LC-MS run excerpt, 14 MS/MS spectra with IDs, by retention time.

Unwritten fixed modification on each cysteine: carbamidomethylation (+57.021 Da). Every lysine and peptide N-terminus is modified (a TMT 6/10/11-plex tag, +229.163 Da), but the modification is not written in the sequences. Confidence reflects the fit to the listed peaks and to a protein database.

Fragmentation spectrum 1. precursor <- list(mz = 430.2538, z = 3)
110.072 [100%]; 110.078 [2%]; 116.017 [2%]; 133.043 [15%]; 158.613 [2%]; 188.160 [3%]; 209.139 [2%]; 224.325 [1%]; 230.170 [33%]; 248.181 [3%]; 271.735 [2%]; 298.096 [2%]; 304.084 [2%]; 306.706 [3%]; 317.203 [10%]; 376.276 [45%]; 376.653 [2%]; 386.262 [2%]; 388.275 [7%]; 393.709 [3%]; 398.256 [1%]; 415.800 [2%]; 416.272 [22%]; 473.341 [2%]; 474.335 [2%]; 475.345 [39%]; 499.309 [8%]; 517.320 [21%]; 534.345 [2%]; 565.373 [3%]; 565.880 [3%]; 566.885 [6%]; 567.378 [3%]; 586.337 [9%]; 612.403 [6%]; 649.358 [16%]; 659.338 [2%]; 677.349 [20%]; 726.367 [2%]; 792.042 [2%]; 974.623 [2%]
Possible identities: {"SVTCHVK": "99%"}
Share of listed intensity explained: 84%
Ions assigned: H immonium 110.072; y1 376.276; y2 475.345; tag ion 230.170; b2 416.272; b3 517.320; b4 677.349; a4 649.358; C(cam) immonium 133.043; b1 317.203; b3-18 499.309; a2 388.275; y3 612.403; y3^2 306.706; b4-18 659.338; int CH 298.096; b2-18 398.256

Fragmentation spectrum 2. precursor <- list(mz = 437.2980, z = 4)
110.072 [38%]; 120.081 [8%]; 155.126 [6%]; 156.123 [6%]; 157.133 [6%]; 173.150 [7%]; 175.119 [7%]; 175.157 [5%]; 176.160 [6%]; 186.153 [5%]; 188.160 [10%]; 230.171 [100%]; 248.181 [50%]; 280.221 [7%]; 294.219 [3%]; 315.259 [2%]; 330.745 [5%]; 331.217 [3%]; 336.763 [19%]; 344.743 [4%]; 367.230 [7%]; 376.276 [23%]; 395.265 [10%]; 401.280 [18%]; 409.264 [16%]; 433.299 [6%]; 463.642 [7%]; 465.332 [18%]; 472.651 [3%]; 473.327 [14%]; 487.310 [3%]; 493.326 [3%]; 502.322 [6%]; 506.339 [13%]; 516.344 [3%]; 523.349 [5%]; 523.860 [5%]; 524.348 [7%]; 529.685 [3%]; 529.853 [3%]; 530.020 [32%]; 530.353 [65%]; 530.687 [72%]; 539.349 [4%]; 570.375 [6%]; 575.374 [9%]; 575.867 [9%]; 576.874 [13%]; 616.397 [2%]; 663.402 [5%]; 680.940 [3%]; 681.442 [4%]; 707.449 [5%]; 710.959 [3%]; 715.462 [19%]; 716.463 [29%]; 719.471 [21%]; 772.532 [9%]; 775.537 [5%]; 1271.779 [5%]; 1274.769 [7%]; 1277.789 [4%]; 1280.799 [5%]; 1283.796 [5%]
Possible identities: {"TKEPVKK": "90%"}
Share of listed intensity explained: 21%
Ions assigned: tag ion 230.171; y1 376.276; y4^2 465.332; b3^2 409.264; b2^2 344.743; b1 331.217; y5^2 529.853

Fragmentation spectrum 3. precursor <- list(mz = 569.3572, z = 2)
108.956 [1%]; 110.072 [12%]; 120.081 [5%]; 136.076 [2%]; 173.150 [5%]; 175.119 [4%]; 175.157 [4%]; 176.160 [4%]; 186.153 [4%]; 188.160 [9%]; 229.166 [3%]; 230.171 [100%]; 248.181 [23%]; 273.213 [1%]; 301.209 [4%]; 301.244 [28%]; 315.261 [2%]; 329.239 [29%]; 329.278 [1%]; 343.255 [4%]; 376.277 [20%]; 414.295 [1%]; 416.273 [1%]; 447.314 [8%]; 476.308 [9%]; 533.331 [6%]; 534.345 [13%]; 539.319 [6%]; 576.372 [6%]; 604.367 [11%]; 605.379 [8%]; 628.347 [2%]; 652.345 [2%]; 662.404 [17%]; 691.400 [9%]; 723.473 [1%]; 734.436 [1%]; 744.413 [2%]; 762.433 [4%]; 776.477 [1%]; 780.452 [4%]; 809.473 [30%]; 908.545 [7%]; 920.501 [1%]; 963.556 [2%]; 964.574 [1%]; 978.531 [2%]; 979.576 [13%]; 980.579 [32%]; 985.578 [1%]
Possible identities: {"VFGASAK": "99%"}
Share of listed intensity explained: 65%
Ions assigned: tag ion 230.171; y6 809.473; b1 329.239; a1 301.244; y1 376.277; y5 662.404; y3 534.345; b4 604.367; b2 476.308; b5 691.400; y2 447.314; y4 605.379; b3 533.331; a4 576.372; F immonium 120.081; b6 762.433; a6 734.436

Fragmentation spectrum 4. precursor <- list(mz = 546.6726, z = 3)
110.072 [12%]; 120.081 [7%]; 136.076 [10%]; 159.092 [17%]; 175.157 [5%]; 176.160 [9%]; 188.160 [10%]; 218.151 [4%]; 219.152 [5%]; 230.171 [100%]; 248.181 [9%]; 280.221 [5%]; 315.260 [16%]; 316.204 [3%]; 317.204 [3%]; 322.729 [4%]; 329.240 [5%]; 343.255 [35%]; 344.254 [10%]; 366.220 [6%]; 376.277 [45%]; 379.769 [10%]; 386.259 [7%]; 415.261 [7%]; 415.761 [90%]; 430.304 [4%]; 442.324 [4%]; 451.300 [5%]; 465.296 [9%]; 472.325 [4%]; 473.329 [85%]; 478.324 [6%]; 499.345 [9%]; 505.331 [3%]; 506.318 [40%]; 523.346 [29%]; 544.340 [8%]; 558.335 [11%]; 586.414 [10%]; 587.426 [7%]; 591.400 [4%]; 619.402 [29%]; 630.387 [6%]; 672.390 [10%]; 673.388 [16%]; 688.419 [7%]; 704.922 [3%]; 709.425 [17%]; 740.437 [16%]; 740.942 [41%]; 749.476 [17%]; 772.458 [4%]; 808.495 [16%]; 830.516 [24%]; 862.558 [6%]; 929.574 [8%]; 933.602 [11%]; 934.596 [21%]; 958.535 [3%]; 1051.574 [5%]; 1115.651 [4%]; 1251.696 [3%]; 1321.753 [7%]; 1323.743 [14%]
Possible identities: {"KGADVWFK": "99%"}
Share of listed intensity explained: 44%
Ions assigned: tag ion 230.171; b4^2 415.761; y1 376.277; y2-17 506.318; y2 523.346; b4 830.516; y3 709.425; W immonium 159.092; y4 808.495; b6^2 558.335; b5^2 465.296; F immonium 120.081; b1 587.426; y7 1051.574; b2^2 322.729; y2-18 505.331

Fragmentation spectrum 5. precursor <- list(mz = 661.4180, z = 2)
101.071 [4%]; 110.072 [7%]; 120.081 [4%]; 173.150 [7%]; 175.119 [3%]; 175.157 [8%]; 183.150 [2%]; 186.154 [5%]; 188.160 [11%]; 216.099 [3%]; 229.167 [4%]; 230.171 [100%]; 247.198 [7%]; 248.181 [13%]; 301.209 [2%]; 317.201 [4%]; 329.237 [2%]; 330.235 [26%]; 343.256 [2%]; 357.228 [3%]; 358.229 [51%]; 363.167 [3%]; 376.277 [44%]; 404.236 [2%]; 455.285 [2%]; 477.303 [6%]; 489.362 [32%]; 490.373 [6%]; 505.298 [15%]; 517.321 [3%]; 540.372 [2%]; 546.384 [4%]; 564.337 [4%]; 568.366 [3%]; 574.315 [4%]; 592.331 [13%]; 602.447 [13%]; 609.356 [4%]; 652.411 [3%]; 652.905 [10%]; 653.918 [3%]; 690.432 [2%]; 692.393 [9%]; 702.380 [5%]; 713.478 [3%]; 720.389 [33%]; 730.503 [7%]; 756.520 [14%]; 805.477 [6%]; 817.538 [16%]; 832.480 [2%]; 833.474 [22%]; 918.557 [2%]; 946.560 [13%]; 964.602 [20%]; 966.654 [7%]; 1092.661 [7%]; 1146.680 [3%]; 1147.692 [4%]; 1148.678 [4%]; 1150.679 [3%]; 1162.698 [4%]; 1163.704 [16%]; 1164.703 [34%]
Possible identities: {"QFSQILK": "99%"}
Share of listed intensity explained: 69%
Ions assigned: tag ion 230.171; b1 358.229; y1 376.277; b4 720.389; y2 489.362; a1 330.235; b5 833.474; y6 964.602; y5 817.538; b2 505.298; y3 602.447; b3 592.331; b6 946.560; prec-17^2 652.905; a4 692.393; y4 730.503; a2 477.303; a5 805.477; b4-18 702.380; Q immonium 101.071; F immonium 120.081; a3 564.337; b3-18 574.315; int FSQ 363.167; y4-17 713.478; prec-18^2 652.411; int SQ 216.099; a6 918.557

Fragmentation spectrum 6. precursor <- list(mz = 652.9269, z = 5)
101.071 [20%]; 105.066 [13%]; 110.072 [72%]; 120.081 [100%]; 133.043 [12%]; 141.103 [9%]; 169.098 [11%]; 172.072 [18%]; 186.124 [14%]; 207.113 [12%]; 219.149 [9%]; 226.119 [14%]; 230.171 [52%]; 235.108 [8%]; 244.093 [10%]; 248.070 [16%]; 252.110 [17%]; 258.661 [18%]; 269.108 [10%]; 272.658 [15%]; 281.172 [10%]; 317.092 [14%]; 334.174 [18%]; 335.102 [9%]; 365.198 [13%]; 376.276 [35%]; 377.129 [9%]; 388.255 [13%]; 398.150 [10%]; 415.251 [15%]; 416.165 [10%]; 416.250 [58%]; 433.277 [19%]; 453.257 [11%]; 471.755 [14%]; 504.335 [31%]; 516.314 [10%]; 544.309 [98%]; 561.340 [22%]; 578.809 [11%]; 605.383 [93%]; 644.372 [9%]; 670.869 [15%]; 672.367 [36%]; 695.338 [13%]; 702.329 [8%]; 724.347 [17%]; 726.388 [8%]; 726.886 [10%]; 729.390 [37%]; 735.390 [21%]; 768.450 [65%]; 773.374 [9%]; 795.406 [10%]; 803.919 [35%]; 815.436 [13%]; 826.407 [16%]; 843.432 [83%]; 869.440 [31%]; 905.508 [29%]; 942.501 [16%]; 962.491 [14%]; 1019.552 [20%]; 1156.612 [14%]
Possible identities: {"WQQGNVFSCSVMHEALHNHYTQK as its M+1 isotope": "90%"}
Share of listed intensity explained: 85%
Ions assigned: F immonium 120.081; b2 544.309; y3 605.383; b5 843.432; H immonium 110.072; y4 768.450; b1 416.250; tag ion 230.171; b4 729.390; b3 672.367; y1 376.276; y11^2 803.919; y12^2 869.440; y2 504.335; y5 905.508; y10^2 735.390; y6 1019.552; Q immonium 101.071; int GN 172.072; int VFS 334.174; int HN 252.110; y16^3 724.347; int SC 248.070; b5-17 826.407; b6 942.501; y9^2 670.869; y14^2 962.491; y7 1156.612; int SCS-18 317.092; a1 388.255; y15^3 695.338; a5 815.436; C(cam) immonium 133.043; int FS-28 207.113; y5^2 453.257; y7^2 578.809; y11-17^2 795.406; int MHE 398.150; int MH 269.108; y10-18^2 isotope 726.886; a2 516.314; int SCS 335.102; a3 644.372; y17^3 773.374; y10-18^2 726.388; int FS 235.108

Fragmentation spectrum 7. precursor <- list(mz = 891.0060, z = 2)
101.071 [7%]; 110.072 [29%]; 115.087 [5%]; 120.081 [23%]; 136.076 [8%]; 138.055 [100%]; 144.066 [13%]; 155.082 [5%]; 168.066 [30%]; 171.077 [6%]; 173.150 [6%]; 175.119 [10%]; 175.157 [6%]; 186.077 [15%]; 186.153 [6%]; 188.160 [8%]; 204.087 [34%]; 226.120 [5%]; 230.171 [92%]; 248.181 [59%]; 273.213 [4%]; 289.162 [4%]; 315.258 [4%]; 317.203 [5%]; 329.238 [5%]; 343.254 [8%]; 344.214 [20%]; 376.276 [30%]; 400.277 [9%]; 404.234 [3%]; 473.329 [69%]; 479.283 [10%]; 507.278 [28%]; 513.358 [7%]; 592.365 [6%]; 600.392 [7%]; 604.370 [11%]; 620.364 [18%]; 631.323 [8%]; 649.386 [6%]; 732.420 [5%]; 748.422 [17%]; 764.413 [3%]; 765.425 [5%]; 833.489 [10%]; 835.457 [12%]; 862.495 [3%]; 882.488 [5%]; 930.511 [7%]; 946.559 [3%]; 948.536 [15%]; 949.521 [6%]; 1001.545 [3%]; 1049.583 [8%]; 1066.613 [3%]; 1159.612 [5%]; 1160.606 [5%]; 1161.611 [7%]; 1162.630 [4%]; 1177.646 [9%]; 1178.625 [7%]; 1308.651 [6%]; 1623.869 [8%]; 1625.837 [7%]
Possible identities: {"NYIQSLTQMPK": "99%"}
Share of listed intensity explained: 43%
Ions assigned: tag ion 230.171; y2 473.329; y1 376.276; b2 507.278; b1 344.214; b3 620.364; b4 748.422; b6 948.536; b5 835.457; y3 604.370; a2 479.283; b8 1177.646; Y immonium 136.076; b7 1049.583; Q immonium 101.071; b8-17 isotope 1161.611; a3 592.365; b8-17 1160.606; prec-17^2 882.488; y6 946.559

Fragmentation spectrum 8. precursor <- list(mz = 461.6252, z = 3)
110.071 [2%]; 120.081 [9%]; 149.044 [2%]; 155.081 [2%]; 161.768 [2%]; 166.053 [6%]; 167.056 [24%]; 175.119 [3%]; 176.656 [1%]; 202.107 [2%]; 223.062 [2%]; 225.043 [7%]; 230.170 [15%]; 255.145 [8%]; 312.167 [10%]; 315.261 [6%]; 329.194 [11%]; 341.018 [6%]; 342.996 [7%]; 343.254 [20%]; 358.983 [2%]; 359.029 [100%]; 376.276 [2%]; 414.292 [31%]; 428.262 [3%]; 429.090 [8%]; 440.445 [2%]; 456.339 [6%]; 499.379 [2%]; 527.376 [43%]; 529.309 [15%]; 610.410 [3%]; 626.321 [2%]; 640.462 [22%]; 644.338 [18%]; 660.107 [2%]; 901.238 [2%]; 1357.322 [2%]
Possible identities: {"LALLVDTVGPR": "99%"}
Share of listed intensity explained: 52%
Ions assigned: b3 527.376; b2 414.292; b4 640.462; b1 343.254; y6 644.338; tag ion 230.170; y5 529.309; y3 329.194; y3-17 312.167; y2-17 255.145; a1 315.261; y1 175.119; y4 428.262; y6-18 626.321; int GP 155.081; a3 499.379

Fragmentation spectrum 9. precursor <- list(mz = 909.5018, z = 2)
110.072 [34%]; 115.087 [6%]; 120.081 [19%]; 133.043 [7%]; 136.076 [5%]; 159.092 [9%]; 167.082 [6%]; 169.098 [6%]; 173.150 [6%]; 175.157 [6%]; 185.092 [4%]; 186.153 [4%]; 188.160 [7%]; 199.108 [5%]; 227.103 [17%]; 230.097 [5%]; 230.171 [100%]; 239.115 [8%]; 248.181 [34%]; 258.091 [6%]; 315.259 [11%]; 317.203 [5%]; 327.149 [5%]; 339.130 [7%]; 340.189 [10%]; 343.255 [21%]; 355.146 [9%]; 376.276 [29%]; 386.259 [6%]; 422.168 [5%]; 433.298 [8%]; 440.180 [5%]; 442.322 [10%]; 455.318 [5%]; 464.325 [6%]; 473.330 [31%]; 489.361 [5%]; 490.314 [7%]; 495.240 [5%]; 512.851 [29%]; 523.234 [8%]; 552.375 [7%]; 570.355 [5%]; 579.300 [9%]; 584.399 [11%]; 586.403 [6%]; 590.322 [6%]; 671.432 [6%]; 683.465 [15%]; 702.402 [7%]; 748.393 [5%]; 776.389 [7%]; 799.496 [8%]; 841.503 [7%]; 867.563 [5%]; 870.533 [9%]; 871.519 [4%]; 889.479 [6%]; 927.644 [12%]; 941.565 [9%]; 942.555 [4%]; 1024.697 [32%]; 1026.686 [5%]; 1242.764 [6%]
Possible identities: {"SSWWIINPDGGK": "90%"}
Share of listed intensity explained: 26%
Ions assigned: tag ion 230.171; y1 376.276; W immonium 159.092; y2 433.298; y3 490.314; y5 702.402; b4 776.389; b5 889.479; b3 590.322; b1 317.203

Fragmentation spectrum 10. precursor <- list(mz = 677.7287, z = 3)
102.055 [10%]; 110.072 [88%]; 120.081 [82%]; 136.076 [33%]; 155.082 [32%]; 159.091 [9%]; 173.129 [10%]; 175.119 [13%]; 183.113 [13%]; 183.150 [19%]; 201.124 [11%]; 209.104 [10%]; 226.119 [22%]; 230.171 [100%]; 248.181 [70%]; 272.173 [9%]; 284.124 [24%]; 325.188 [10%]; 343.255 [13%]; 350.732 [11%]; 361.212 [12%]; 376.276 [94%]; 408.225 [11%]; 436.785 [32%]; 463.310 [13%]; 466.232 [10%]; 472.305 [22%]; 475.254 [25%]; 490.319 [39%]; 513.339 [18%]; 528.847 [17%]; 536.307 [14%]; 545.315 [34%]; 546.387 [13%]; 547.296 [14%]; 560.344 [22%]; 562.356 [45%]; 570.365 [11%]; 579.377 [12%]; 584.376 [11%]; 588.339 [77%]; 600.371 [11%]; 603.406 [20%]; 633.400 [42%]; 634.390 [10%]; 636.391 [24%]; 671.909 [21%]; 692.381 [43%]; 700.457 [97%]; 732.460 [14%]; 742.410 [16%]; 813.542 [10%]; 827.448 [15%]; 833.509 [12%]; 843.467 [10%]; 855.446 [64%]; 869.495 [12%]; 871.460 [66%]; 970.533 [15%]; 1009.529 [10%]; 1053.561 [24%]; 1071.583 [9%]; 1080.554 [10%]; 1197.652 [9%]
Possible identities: {"MNLPGEVTFLPLNK": "99%"}
Share of listed intensity explained: 45%
Ions assigned: tag ion 230.171; y4 700.457; y1 376.276; F immonium 120.081; b3 588.339; b6 871.460; y2 490.319; b2 475.254; int PGE 284.124; b8-18 1053.561; a3 560.344; y3 603.406; b5 742.410; b7 970.533; b1 361.212; y4^2 350.732; a6 843.467; int NLP 325.188; y5 813.542; E immonium 102.055; b8 1071.583

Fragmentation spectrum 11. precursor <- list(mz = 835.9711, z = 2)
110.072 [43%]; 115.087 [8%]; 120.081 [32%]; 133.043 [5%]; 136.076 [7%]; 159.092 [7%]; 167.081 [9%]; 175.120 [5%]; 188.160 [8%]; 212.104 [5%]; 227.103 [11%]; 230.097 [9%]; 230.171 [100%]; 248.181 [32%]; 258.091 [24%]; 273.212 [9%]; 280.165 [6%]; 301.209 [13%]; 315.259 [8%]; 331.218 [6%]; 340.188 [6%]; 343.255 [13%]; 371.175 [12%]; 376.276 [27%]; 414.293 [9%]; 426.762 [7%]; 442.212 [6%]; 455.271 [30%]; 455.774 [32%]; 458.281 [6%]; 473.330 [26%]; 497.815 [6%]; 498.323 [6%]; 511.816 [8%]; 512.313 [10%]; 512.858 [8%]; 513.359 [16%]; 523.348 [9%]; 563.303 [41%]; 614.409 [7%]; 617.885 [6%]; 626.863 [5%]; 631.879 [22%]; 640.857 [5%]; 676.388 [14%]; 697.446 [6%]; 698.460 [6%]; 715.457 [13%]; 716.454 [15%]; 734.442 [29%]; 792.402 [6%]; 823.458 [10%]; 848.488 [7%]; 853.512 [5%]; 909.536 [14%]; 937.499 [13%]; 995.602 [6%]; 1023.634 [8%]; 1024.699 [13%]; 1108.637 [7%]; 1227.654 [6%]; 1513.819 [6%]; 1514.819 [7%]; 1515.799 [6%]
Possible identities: {"AFDLFNPNFK": "99%"}
Share of listed intensity explained: 36%
Ions assigned: tag ion 230.171; b3 563.303; F immonium 120.081; y4 734.442; y1 376.276; b4 676.388; b6 937.499; b1 301.209; b5 823.458; a1 273.212; y2 523.348; y5 848.488; y7 1108.637

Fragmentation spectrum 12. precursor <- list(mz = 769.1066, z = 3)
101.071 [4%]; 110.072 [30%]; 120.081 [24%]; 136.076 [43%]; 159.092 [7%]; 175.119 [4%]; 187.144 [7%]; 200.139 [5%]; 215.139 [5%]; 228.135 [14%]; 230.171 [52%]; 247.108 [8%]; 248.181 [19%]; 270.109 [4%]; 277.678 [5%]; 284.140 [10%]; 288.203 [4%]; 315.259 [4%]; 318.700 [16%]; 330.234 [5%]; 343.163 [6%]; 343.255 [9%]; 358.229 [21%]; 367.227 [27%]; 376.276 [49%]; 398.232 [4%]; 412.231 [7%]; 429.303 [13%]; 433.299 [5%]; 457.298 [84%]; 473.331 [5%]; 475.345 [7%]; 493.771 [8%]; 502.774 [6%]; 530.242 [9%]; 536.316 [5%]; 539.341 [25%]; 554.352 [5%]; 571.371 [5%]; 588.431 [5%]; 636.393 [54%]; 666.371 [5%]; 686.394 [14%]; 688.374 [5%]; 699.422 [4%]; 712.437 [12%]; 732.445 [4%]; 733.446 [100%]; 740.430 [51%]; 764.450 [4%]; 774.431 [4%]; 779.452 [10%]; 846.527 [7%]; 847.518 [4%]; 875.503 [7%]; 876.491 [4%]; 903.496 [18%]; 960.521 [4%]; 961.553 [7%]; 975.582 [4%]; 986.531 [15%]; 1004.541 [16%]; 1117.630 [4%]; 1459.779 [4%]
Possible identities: {"GAVPWYTINLDLPPYK": "99%"}
Share of listed intensity explained: 74%
Ions assigned: y4 733.446; b3 457.298; y3 636.393; tag ion 230.171; b5 740.430; y1 376.276; Y immonium 136.076; y4^2 367.227; y2 539.341; b2 358.229; b6 903.496; b7 1004.541; y3^2 318.700; b7-18 986.531; int IN 228.135; a3 429.303; a5 712.437; int PW 284.140; y5 846.527; int TI-28 187.144; y6 961.553; W immonium 159.092; a6 875.503; int NLD 343.163; b4 554.352; int TI 215.139; a2 330.234; int IN-28 200.139; y11-18^2 774.431; y12^2 876.491; b11 1459.779; b8 1117.630

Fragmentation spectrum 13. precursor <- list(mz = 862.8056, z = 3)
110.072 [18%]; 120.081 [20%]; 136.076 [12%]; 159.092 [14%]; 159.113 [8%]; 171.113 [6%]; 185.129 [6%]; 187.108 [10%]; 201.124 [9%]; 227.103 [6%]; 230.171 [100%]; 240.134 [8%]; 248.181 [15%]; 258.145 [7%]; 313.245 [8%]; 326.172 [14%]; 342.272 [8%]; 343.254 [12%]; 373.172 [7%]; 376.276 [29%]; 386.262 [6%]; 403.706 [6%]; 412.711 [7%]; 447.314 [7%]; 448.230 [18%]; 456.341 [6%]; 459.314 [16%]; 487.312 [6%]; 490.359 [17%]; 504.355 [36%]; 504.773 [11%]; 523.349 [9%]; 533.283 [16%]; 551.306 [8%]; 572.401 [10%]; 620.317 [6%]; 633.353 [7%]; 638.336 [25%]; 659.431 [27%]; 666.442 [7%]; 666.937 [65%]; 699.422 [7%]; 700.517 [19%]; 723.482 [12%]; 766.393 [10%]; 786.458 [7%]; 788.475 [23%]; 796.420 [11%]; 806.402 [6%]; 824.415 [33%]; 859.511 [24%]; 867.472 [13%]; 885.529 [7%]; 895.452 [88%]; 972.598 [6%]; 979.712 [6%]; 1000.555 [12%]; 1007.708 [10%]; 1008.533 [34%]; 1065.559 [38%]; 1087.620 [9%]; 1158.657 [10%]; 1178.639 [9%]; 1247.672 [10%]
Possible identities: {"GYTSWAIGLSVADLAESIM[+15.9949]K": "90%"}
Share of listed intensity explained: 54%
Ions assigned: tag ion 230.171; b6 895.452; b8 1065.559; b7 1008.533; b5 824.415; y1 376.276; y4-64 659.431; b4 638.336; y6-64 859.511; y5-64 788.475; y2-64 459.314; W immonium 159.092; Y immonium 136.076; a5 796.420; y3-64 572.401; y9-64 1158.657; b10-18 1247.672; y8-64 1087.620; b9 1178.639; b3 551.306; int GLS-18 240.134; int GLS 258.145; int SVAD 373.172; y7-64 972.598; b5-18 806.402

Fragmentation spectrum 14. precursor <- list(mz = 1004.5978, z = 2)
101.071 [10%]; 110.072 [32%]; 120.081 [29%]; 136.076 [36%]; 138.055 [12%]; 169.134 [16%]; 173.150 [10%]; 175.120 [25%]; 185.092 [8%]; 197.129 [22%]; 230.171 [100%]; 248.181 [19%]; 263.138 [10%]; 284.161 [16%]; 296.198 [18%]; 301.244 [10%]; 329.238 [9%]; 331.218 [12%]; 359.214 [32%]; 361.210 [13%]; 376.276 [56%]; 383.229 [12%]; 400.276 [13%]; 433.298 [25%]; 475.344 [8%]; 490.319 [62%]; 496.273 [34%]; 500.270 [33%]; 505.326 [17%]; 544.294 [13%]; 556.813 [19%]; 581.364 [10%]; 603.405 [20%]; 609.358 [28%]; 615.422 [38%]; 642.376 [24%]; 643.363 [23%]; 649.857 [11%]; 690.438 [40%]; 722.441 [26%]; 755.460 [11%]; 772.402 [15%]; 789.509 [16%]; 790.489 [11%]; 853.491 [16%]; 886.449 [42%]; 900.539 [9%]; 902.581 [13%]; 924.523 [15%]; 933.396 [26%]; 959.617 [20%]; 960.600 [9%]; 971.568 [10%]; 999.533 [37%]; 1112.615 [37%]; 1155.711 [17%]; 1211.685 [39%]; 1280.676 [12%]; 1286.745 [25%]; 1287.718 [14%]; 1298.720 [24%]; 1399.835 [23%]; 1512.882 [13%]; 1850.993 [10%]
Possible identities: {"EHLLMALAGIDTLLIR": "99%"}
Share of listed intensity explained: 30%
Ions assigned: tag ion 230.171; y5 615.422; b2 496.273; H immonium 110.072; b1 359.214; b3 609.358; b4 722.441; y1 175.120; y12 1286.745; y13 1399.835; y11 1155.711; b5 853.491; b6 924.523; a1 331.218; a3 581.364

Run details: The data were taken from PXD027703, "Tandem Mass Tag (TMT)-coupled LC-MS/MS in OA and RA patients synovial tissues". The sample originates from Homo sapiens. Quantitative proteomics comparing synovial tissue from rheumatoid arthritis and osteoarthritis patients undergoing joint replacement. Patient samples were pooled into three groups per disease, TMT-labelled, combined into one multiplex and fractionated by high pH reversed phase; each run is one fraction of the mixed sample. Sample details: run type: fraction series; material: synovial tissue; mixed groups: rheumatoid arthritis pools and osteoarthritis pools; extract: high pH reversed-phase peptide fraction. Enzymatic digestion was performed using trypsin. Spectra from Q Exactive, fragmentation method HCD.